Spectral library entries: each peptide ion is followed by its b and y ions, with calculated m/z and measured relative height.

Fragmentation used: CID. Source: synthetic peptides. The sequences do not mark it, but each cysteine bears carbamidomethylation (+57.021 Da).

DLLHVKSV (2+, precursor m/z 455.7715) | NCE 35
205.118;430 y2
229.118;629 b2
240.134;50 b4++
285.174;170 y5++
333.213;350 y3
341.716;979 y6++
342.202;10 b3
353.716;50 b6++
397.232;669 b7++
398.258;559 y7++
432.282;609 y4
479.261;360 b4
569.341;999 y5
578.330;559 b5
682.425;539 y6
706.425;689 b6
793.457;120 b7

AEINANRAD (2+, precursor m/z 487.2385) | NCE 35
201.087;539 b2
205.082;130 y2
314.171;250 b3
361.183;100 y3
385.201;170 b7++
387.199;999 y7++
420.720;649 b8++
428.214;200 b4
451.720;110 y8++
475.226;500 y4
499.251;150 b5
546.263;390 y5
613.294;40 b6
660.306;929 y6
769.395;250 b7
773.390;689 y7
840.432;70 b8

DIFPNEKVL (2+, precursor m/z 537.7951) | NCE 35
229.118;370 b2
231.170;40 y2
244.658;20 y4++
350.205;60 y6++
359.265;60 y3
376.187;320 b3
422.714;110 b7++
423.740;999 y7++
472.248;410 b8++
473.239;180 b4
480.282;40 y8++
488.308;60 y4
587.282;30 b5
602.351;40 y5
699.404;969 y6
716.325;70 b6
844.420;300 b7
846.472;649 y7
943.488;909 b8

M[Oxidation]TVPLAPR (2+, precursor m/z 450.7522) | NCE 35
249.090;370 b2
272.172;50 y2
277.176;60 y5++
326.711;20 y6++
343.209;30 y3
348.159;370 b3
553.346;999 y5
558.296;10 b5
629.333;30 b6
652.414;110 y6
753.462;60 y7

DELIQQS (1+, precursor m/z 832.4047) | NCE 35
245.077;70 b2
358.161;470 b3
362.167;500 y3
471.245;709 b4
475.251;200 y4
588.335;180 y5
599.304;569 b5
717.378;20 y6
727.362;999 b6

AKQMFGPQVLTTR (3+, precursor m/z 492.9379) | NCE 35
175.119;40 y1
200.139;110 b2
245.653;50 y4++
276.167;100 y2
295.187;50 y5++
328.198;50 b3
359.216;20 y6++
377.214;679 y3
380.694;30 b7++
407.743;310 y7++
436.253;999 y8++
444.723;300 b8++
459.238;240 b4
509.788;300 y9++
550.800;220 b10++
575.308;120 y10++
589.367;460 y5
601.324;90 b11++
606.307;699 b5
639.337;330 y11++
651.847;20 b12++
663.328;120 b6
703.385;50 y12++
717.425;50 y6
760.381;30 b7
814.478;20 y7
871.500;40 y8
888.440;80 b8
987.508;40 b9

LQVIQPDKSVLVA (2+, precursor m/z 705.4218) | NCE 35
242.150;50 b2
302.207;20 y3
341.218;190 b3
454.302;110 b4
554.822;110 b10++
582.361;320 b5
611.364;569 b11++
616.403;10 y6
660.898;999 b12++
794.441;20 b7
828.483;190 y8
922.536;20 b8
956.541;50 y9
1009.568;10 b9
1069.625;40 y10
1108.636;160 b10
1168.694;30 y11
1221.720;200 b11

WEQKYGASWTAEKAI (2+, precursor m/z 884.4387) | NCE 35
316.129;60 b2
444.188;70 b3
531.314;40 y5
572.283;80 b4
619.285;10 b10++
632.361;70 y6
654.804;20 b11++
662.848;10 y12++
719.325;40 b12++
726.878;250 y13++
735.346;170 b5
783.373;999 b13++
791.399;50 y14++
792.367;80 b6
818.441;100 y7
863.405;180 b7
905.473;60 y8
950.437;60 b8
976.510;60 y9
1033.531;160 y10
1136.516;130 b9
1196.595;180 y11
1237.564;90 b10
1308.601;30 b11
1324.690;70 y12
1437.643;10 b12
1452.748;30 y13

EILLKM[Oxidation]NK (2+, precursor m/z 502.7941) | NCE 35
243.134;400 b2
356.218;300 b3
381.731;699 y6++
408.191;300 y3
438.273;599 y7++
536.286;799 y4
649.370;699 y5
744.432;100 b6
762.454;999 y6
858.475;100 b7